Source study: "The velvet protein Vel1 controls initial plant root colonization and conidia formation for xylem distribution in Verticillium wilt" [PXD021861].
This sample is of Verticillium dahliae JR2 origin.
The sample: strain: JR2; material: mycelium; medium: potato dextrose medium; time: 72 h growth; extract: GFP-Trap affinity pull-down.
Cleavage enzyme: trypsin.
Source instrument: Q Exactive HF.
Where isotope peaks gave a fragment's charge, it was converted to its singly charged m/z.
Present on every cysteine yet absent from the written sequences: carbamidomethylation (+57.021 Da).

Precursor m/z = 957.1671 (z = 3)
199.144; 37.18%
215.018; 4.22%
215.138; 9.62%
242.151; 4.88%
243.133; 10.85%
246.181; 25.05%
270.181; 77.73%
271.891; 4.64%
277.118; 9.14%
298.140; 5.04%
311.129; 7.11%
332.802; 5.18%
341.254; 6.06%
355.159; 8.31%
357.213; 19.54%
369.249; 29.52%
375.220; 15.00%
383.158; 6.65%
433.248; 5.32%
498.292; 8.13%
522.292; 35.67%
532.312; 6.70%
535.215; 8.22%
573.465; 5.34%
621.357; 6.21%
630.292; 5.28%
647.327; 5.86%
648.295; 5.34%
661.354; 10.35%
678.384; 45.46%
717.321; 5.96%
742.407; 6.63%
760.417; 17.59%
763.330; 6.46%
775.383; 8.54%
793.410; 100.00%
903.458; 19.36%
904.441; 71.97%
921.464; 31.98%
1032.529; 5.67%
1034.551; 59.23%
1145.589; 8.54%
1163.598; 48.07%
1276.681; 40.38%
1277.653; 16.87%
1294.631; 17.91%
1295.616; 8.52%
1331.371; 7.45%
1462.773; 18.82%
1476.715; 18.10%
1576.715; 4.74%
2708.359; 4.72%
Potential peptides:
- VVAVYDLGGGTFDISVLEIQN(+0.98)GVFEVK, 99%
Molecular formula: C132H205N29O42
Calculated mass: 2868.4797 Da
Precursor mass error: -0.1 ppm
Share of listed intensity explained: 87%
Cleavages seen: 19 of 26
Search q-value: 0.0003
Source protein: Iron-sulfur cluster biogenesis chaperone, mitochondrial (BJF96_g2420, A0A2J8CSB9)
Residues: 230-256
Taxon: Verticillium dahliae
Assigned peaks:
793.41 → y7
270.18 → b3
904.44 → y8-17
1034.55 → y9
1163.60 → y10
678.38 → y6
1276.68 → y11
199.14 → b2
522.29 → y4
921.46 → y8
369.25 → b4
246.18 → y2
357.21 → y3-18
903.46 → y8-18
1462.77 → y13
1476.72 → b15-18
1294.63 → b13
760.42 → b7
375.22 → y3
243.13 → int. LE
661.35 → y6-17
215.14 → int. LE-28
277.12 → int. FE
1145.59 → y10-18
775.38 → y7-18
532.31 → b5
742.41 → b7-18
621.36 → y5
341.25 → a4
647.33 → b6
1032.53 → b11
433.25 → int. VAVY
242.15 → int. IQ